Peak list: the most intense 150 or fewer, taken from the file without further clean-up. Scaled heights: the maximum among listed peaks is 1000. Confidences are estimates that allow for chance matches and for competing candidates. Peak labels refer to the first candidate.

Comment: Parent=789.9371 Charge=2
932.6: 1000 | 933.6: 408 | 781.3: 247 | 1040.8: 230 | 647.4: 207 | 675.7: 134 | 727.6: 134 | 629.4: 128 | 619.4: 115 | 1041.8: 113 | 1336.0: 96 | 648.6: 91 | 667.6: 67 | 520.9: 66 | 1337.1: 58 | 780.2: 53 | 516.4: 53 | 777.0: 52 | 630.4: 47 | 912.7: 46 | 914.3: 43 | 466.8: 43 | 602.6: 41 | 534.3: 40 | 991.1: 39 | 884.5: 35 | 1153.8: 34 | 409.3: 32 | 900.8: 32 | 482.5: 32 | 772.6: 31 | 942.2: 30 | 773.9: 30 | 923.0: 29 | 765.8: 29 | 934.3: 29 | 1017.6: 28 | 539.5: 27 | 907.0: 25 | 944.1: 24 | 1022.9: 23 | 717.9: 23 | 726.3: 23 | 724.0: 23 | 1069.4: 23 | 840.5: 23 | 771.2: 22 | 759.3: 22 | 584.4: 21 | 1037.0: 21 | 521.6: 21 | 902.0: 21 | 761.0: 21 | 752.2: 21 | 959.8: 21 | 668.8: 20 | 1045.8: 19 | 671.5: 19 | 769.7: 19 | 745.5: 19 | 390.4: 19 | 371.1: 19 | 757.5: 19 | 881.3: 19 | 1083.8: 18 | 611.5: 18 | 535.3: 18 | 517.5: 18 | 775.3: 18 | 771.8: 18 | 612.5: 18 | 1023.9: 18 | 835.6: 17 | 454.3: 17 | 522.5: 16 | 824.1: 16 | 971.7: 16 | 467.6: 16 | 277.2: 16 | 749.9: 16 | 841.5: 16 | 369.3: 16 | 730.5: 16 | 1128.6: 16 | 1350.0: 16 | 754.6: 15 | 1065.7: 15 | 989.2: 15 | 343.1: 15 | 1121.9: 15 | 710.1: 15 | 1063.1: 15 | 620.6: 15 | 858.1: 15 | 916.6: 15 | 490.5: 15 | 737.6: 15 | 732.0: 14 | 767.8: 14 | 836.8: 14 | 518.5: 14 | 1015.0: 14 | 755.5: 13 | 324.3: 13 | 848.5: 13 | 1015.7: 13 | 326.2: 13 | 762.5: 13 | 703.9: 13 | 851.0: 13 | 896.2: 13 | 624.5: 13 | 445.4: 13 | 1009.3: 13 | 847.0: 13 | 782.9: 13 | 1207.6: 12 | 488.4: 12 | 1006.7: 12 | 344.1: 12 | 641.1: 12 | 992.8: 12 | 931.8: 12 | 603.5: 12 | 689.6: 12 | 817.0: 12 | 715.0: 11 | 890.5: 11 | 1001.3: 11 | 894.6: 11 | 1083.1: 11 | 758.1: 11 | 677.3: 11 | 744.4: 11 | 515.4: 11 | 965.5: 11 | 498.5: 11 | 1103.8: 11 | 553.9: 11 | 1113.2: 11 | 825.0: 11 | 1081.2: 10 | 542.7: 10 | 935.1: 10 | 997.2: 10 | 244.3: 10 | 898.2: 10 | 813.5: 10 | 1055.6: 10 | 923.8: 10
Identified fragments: none
Suggested sequence: unidentified
Precursor neutral mass: 1577.860 Da

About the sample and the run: Derived from Homo sapiens. For digestion, trypsin was used. Acquired on LTQ Orbitrap Velos with CID. Fragments were measured at unit resolution, so match them within 0.5 m/z.